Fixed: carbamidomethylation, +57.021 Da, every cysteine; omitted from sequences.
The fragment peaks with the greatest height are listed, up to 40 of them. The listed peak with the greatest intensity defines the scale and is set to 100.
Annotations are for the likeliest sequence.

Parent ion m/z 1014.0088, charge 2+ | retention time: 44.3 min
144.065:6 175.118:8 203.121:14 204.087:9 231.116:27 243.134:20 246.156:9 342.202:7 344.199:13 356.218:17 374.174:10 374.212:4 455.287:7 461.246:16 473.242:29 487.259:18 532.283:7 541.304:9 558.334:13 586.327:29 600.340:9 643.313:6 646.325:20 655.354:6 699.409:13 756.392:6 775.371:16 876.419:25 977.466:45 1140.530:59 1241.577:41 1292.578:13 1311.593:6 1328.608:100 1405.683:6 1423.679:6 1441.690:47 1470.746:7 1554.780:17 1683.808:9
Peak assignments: 175.118 y_1 +R, 246.156 y_2 +A, 374.212 y_3 +Q, 461.246 y_4 +S, 532.283 y_5 +A, 646.325 y_6 +N, 775.371 y_7 +E, 876.419 y_8 +T, 977.466 y_9 +T, 1140.530 y_10 +Y, 1241.577 y_11 +T, 1328.608 y_12 +S, 1441.690 y_13 +L, 1554.780 y_14 +L, 1683.808 y_15 +E, 231.116 b_2 +VM, 344.199 b_3 +I, 473.242 b_4 +E, 586.327 b_5 +L, 699.409 b_6 +L, 1311.593 y_12-NH3, 1423.679 y_13-H2O, 203.121 a_2, 558.334 a_5, 243.134 int(IE), 356.218 int(IEL), 374.174 int(MIE), 487.259 int(MIEL)
Rank 1: VMIELLSTYTTENASQAR, probability 99%
Molecular formula: C86H143N23O31S | Mass error: -0.5 ppm | Matched intensity: 88% | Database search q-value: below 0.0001 | Protein match: Eukaryotic translation initiation factor 3 subunit M (NEZAVI_LOCUS5702, A0A9P0H456) | Taxon: Nezara viridula | Residues the ladder does not order: V1-M2

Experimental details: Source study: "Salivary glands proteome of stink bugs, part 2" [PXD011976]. The sample was prepared from Nezara viridula. Experimental condition: material: salivary glands; sex and stage: mature female; extract: soluble protein extract, trypsin digest. The peptides result from digestion with trypsin. Mass spectrometer: Q Exactive Plus.